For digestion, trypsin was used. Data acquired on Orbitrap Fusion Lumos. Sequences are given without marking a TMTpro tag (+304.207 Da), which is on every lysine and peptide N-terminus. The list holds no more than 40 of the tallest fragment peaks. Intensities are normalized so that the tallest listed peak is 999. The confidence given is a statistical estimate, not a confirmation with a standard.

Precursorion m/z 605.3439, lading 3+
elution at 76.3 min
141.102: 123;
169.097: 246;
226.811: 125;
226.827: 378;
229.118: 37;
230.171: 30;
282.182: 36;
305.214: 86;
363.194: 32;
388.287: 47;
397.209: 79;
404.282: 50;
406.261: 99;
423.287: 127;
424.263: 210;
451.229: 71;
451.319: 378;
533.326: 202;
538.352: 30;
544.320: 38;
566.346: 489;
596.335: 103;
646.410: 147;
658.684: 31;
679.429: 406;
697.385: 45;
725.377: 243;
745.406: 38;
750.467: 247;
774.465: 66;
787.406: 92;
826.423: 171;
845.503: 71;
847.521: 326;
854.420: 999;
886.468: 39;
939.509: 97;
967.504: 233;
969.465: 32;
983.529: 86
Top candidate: TW(+3.99)EEIPALDK
ID confidence: 90%
Also possible: n/a
Formula: C70[13C]14H134N14[15N]4O25 | Calculated mass: 1813.0119 Da | Precursor mass error: -1.1 ppm | Bonds covered: 9 of 9 | Protein: Maltose/maltodextrin-binding periplasmic protein (malE, P0AEX9) | Protein positions: 154-163 | Organism: Escherichia coli
Annotation: 141.102 int. PA-CO, 169.097 int. PA, 229.118 int. LD, 282.182 int. IPA, 305.214 cleaved tag, 397.209 int. PALD, 406.261 b_1, 424.263 y_5++, 451.319 y_1, 566.346 y_2, 596.335 b_2, 679.429 y_3, 697.385 a_3, 725.377 b_3, 750.467 y_4, 826.423 a_4, 847.521 y_5, 854.420 b_4, 939.509 a_5, 967.504 b_5